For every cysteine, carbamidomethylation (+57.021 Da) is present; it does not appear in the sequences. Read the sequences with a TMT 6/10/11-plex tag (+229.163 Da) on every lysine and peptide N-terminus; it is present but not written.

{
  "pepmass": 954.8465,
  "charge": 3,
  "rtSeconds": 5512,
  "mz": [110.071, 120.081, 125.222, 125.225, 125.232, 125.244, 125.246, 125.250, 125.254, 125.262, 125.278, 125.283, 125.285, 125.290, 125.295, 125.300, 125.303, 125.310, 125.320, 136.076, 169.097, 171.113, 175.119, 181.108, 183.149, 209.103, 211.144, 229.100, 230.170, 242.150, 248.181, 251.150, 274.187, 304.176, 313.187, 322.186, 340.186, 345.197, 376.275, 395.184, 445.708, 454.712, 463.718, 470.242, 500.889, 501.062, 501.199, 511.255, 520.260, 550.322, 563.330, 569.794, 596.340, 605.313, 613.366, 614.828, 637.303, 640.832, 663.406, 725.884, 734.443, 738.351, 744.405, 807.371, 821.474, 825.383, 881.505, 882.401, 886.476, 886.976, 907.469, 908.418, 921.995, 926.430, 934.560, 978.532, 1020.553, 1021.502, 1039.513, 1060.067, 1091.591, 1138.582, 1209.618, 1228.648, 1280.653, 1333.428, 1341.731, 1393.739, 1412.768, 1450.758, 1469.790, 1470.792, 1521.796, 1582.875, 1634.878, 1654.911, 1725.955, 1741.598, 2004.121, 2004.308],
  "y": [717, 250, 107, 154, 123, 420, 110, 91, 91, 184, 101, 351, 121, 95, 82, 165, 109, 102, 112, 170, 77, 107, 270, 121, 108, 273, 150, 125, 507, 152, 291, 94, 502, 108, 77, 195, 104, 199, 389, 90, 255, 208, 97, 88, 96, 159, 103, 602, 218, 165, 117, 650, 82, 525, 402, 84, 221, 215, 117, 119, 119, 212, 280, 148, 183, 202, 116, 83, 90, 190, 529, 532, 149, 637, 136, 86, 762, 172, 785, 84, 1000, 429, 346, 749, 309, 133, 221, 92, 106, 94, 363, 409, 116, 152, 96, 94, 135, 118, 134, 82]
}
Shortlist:
1. DYETSTLVAALGALHALYMPIEVR [99%]
Modified residues: only the fixed ones
Chemical formula: C127[13C]4H209N30[15N]O38S
Calculated monoisotopic mass: 2861.5200 Da
Mass error: -0.8 ppm
Share of listed intensity explained: 61%
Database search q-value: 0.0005
Protein: Zgc:152830 (zgc:152830, A0A8C5CIM6)
Position in protein: 136-159
Protein's organism: Gadus morhua
Measured neutral mass: 2861.518 Da
Assignments: 175.119 y1, 274.187 y2, 613.366 y5, 744.405 y6, 907.469 y7, 1020.553 y8, 1091.591 y9, 1228.648 y10, 614.828 y10++, 1341.731 y11, 1412.768 y12, 1469.790 y13, 1582.875 y14, 345.197 b1, 637.303 b3, 738.351 b4, 825.383 b5, 926.430 b6, 1039.513 b7, 1138.582 b8, 1209.618 b9, 1280.653 b10, 1393.739 b11, 1450.758 b12, 1521.796 b13, 1634.878 b14, 886.476 b15++, 921.995 b16++, 978.532 b17++, 1060.067 b18++, 596.340 y5-NH3, 807.371 b5-H2O, 908.418 b6-H2O, 1021.502 b7-H2O, 171.113 internal-VA, 181.108 internal-HA-CO, 183.149 internal-PI-CO, 209.103 internal-HA, 211.144 internal-PI, 229.100 internal-MP, 242.150 internal-VAA, 251.150 internal-LH, 313.187 internal-AALG, 322.186 internal-ALH, 340.186 internal-PIE, 110.071 Imm-H, 136.076 Imm-Y, 230.170 intact tag, 886.976 b15++ isotope, 1470.792 y13 isotope

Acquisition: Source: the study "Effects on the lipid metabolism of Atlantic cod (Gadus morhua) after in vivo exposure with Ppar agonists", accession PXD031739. Sample organism: Gadus morhua. Sample conditions: material: liver. The digesting enzyme was trypsin. The instrument in this experiment was Q Exactive; ions were fragmented by HCD.